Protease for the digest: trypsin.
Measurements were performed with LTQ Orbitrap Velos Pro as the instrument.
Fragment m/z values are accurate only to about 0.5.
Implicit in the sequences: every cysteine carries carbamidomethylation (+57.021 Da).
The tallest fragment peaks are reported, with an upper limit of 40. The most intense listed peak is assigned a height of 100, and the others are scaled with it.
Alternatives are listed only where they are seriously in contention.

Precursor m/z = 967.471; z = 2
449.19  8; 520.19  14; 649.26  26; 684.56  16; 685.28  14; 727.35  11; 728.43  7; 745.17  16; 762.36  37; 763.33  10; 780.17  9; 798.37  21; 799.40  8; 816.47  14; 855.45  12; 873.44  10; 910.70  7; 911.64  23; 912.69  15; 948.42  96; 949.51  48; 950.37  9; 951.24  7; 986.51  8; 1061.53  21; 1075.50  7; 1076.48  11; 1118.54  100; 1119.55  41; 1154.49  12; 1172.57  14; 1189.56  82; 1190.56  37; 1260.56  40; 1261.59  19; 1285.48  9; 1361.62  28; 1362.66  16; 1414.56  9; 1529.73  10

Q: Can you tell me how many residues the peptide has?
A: Its length is 18 residues.

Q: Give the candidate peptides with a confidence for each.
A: IDESQTAAGLWLEACAAK, probability 99%

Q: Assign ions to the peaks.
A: 449.19 = y4+, 520.19 = y5+, 649.26 = y6+, 727.35 = b7-H2O+, 762.36 = y7+, 763.33 = y7+ 13C, 798.37 = b8-H2O+, 816.47 = b8+, 873.44 = b9+, 910.70 = y17++, 948.42 = y8+, 949.51 = y8+ 13C, 986.51 = b10+, 1061.53 = y9+, 1118.54 = y10+, 1119.55 = y10+ 13C, 1154.49 = b11-H2O+, 1172.57 = b11+ or y11-NH3+, 1189.56 = y11+, 1190.56 = y11+ 13C, 1260.56 = y12+, 1261.59 = y12+ 13C, 1285.48 = b12+, 1361.62 = y13+, 1362.66 = y13+ 13C, 1414.56 = b13+

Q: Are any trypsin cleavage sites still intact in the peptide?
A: Missed sites: 0.

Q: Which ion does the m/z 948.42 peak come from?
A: Peak m/z 948.42 -> y8+: the last 8 residues (WLEACAAK), charge 1+.